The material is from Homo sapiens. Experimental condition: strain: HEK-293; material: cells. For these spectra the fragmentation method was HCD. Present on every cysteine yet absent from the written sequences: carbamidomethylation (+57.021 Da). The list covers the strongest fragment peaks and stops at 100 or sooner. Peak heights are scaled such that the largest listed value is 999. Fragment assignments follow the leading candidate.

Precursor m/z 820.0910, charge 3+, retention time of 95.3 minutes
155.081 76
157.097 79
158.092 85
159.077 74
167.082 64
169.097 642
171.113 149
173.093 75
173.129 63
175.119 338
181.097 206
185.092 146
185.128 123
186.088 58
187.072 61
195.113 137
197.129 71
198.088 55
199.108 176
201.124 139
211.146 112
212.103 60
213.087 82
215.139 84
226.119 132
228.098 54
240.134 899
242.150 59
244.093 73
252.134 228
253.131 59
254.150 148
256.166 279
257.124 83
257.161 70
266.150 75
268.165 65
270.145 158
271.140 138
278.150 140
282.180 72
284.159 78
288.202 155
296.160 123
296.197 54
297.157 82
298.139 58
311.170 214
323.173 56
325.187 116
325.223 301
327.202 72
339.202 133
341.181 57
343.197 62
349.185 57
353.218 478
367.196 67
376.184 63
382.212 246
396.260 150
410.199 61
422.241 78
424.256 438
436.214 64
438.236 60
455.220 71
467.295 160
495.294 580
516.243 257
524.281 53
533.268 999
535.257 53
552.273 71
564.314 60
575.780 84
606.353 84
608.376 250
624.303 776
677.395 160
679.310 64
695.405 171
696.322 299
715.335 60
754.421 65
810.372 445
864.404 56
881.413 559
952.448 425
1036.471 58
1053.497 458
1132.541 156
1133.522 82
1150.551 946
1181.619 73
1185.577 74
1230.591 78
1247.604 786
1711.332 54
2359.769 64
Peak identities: {"175.119": "y1 +R", "349.185": "y3 +SS", "436.214": "y4 +S", "533.268": "y5 +P", "810.372": "y7 +NY", "881.413": "y8 +A", "952.448": "y9 +A", "1053.497": "y10 +T", "1150.551": "y11 +P", "575.780": "y11²⁺", "1247.604": "y12 +P", "624.303": "y12²⁺", "169.097": "b2 +PA", "240.134": "b3 +A", "353.218": "b4 +L", "424.256": "b5 +A", "495.294": "b6 +A", "608.376": "b7 +L", "695.405": "b8 +S", "158.092": "y1-NH3", "516.243": "y5-NH3", "679.310": "y6-NH3", "1036.471": "y10-NH3", "1132.541": "y11-H2O", "1133.522": "y11-NH3", "677.395": "b8-H2O", "325.223": "a4", "396.260": "a5", "467.295": "a6", "155.081": "internal TA-H2O", "157.097": "internal PS-CO", "159.077": "internal TG", "167.082": "internal PS-H2O", "171.113": "internal TP-CO", "173.093": "internal TA", "173.129": "internal LS-CO", "181.097": "internal TP-H2O", "185.092": "internal PS", "185.128": "internal AL", "186.088": "internal AN", "195.113": "internal PP", "197.129": "internal LT-H2O", "199.108": "internal TP", "201.124": "internal LS", "215.139": "internal LT", "252.134": "internal PTA-H2O", "256.166": "internal AAL", "257.124": "internal AAN", "270.145": "internal PTA", "278.150": "internal TPP-H2O", "296.160": "internal TPP", "327.202": "internal AALA", "341.181": "internal PTAA", "343.197": "internal AALS", "367.196": "internal PPTA", "438.236": "internal PPTAA"}
Peptide: PAALAALSLTGSGTPPTAANYPSSSR 0.99
Cleavages seen: 17 of 25 | From protein: Serine/arginine repetitive matrix protein 2 (SRRM2, Q9UQ35) | Location: 2303-2328 | Measured neutral mass: 2457.251 Da | Stretches of unproven order: P1-A2, L9-T14, N20-Y21